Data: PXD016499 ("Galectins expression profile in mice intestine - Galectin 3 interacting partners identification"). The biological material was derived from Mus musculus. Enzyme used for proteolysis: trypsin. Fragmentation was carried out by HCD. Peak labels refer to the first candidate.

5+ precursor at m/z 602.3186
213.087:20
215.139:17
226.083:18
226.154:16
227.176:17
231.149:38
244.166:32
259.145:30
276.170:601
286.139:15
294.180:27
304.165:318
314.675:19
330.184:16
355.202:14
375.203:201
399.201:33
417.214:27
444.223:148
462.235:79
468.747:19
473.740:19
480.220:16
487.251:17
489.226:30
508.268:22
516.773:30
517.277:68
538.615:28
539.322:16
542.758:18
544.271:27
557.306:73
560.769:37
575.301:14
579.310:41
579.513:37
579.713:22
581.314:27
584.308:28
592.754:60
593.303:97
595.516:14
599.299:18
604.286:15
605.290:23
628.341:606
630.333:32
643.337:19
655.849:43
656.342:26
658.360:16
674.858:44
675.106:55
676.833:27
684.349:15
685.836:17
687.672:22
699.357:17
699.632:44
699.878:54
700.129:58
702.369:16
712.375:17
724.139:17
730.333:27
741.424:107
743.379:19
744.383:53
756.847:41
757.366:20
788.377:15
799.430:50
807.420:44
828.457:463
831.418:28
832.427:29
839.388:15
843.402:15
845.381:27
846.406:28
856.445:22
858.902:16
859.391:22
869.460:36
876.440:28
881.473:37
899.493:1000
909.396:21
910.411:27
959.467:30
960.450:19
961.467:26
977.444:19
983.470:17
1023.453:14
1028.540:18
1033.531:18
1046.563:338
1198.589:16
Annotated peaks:
  487.251 y5
  544.271 y6 +G
  643.337 y7 +V
  799.430 y9 +GV
  468.747 y10^2 +H
  1033.531 y11 +P
  517.277 y11^2
  630.333 y13^2 +PE
  807.420 y16^2 +PKE
  538.615 y16^3
  687.672 y20^3
  579.310 y28^5
  213.087 b2 +DP
  508.268 y11-H2O^2
  685.836 y14-H2O^2
  579.513 y28^5 13C
  579.713 y28^5 13C2
Proposed peptide: DPVLRPGVLGNFEPKEPEPHGVVGGPGEK
Confidence: 90%
Modified residues: none | Chemical formula: C135H211N37O41 | Calculated monoisotopic mass: 3006.5563 Da | Precursor error: +0.1 ppm | Share of listed intensity explained: 8% | Protein's organism: Mus musculus | Measured neutral mass: 3006.557 Da